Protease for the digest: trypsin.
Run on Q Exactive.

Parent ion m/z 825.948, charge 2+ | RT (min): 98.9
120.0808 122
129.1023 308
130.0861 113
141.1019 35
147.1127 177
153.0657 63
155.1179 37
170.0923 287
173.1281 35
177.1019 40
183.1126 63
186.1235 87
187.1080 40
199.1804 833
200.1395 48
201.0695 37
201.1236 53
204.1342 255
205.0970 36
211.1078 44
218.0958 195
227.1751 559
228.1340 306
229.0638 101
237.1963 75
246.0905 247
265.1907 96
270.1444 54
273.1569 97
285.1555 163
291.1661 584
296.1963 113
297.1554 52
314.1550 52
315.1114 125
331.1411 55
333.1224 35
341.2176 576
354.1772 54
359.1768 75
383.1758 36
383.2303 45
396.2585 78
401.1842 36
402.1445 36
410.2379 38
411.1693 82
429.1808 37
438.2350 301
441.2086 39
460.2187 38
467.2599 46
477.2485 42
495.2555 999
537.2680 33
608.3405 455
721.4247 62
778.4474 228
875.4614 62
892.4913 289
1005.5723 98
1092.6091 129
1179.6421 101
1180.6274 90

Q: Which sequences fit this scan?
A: ILNMSSINGLIGFSGK - confident, 99%

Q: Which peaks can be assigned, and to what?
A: {"495.26": "y5+", "199.18": "a2+", "291.17": "y3+", "341.22": "b3+", "227.18": "b2+", "608.34": "y6+", "129.10": "y1-H2O+", "228.13": "internal LN", "438.24": "y4+", "892.49": "y9+", "204.13": "y2+", "246.09": "internal NM", "778.45": "y8+", "218.10": "internal NM-CO", "147.11": "y1+", "285.16": "internal ING", "1092.61": "y11+", "315.11": "internal NMS-H2O", "120.08": "imm(F)", "130.09": "y1-NH3+", "1179.64": "y12+", "1005.57": "y10+", "273.16": "y3-H2O+", "186.12": "y2-H2O+", "359.18": "internal LNM", "183.11": "internal SI-H2O", "721.42": "y7+", "875.46": "y9-NH3+", "201.12": "internal SI", "200.14": "internal LN-CO", "477.25": "y5-H2O+", "177.10": "internal GF-CO", "187.11": "y2-NH3+", "205.10": "internal GF", "333.12": "internal NMS", "173.13": "internal SI-CO"}

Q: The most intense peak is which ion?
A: At m/z 495.2555: y5+, corresponding to the last 5 residues (GFSGK), charge 1+.

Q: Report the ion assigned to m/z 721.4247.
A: At m/z 721.4247: y7+, corresponding to the last 7 residues (LIGFSGK), charge 1+.

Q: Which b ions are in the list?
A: b2 and b3.

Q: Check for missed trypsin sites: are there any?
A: No missed sites.